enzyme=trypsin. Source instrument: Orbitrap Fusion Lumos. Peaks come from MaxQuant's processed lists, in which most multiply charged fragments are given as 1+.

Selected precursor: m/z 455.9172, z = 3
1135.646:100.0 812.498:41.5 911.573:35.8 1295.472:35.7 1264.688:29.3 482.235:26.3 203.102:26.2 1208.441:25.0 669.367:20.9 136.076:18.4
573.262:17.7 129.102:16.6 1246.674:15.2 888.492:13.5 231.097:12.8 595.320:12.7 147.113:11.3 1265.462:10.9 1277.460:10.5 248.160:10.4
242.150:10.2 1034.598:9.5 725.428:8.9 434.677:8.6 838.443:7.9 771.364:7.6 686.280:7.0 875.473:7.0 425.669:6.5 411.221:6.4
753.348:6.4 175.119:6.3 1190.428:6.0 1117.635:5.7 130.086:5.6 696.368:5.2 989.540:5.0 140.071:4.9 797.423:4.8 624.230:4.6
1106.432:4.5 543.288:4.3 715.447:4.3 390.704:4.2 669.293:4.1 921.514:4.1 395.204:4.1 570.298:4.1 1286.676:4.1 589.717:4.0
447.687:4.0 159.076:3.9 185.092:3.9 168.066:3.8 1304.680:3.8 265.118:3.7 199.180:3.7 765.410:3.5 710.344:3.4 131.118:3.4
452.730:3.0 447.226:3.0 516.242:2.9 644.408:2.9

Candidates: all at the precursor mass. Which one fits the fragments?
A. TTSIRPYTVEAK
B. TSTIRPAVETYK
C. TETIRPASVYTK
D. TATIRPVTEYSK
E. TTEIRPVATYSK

TETIRPASVYTK (C). b and y ions that find a matching peak: 3 for A, 3 for B, 9 for C, 2 for D and 6 for E.

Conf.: confident
Identified fragments:
ion	m/z
y10	1135.65
y11	1264.69
a2	203.10
immonium Y	136.08
y1-H2O	129.10
y11-H2O	1246.67
b2	231.10
y1	147.11
y2	248.16
y9	1034.60
b8-H2O	838.44
y3	411.22
y10-H2O	1117.64
y1-NH3	130.09
y8	921.51
y7	765.41